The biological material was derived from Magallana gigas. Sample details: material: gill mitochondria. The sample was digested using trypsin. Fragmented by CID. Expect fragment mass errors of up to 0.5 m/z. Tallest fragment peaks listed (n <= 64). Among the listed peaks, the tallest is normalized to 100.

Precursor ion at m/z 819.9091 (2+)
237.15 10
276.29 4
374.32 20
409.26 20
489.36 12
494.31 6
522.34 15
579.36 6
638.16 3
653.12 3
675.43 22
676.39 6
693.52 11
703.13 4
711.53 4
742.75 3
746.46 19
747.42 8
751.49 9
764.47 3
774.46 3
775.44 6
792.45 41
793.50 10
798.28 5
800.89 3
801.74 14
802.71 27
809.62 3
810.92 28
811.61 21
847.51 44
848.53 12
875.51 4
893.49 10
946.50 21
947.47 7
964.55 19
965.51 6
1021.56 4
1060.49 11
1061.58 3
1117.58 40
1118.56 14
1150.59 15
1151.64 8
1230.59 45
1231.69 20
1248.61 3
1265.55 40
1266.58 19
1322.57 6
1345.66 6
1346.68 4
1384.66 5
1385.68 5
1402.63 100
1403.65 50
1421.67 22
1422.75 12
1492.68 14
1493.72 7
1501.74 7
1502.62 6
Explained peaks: 1402.63 -> y15, 1403.65 -> y15 iso1, 1230.59 -> y13, 847.51 -> y9, 792.45 -> b8, 1117.58 -> y12, 1265.55 -> b13, 810.92 -> p-H2O++, 1421.67 -> b15, 675.43 -> y7 or b7-H2O, 946.50 -> y10, 1231.69 -> y13 iso1, 409.26 -> b4, 374.32 -> y4, 746.46 -> y8, 964.55 -> b10, 1266.58 -> b13 iso1, 1150.59 -> b12, 522.34 -> b5, 1118.56 -> y12 iso1, 1492.68 -> b16, 848.53 -> y9 iso1, 489.36 -> y5, 1422.75 -> b15 iso1, 1060.49 -> y11, 893.49 -> b9, 237.15 -> b2, 793.50 -> b8 iso1, 751.49 -> y16++, 747.42 -> y8 iso1, 1151.64 -> b12 iso1, 1493.72 -> b16 iso1, 1501.74 -> y16, 579.36 -> b6, 1322.57 -> b14, 494.31 -> a5, 775.44 -> b8-NH3, 1345.66 -> y14, 965.51 -> b10 iso1, 1502.62 -> y16 iso1, 1384.66 -> y15-H2O, 1021.56 -> b11, 875.51 -> b9-H2O, 276.29 -> b3-H2O, 1346.68 -> y14 iso1, 774.46 -> b8-H2O, 1061.58 -> y11 iso1, 1248.61 -> b13-NH3, 764.47 -> a8
Best match: HVGDLGNVTAGEDGVAK - very high
Monoisotopic mass: 1637.8009 Da | Error: +1.7 ppm | Intensity explained: 87% | Residues whose order the peaks leave open: none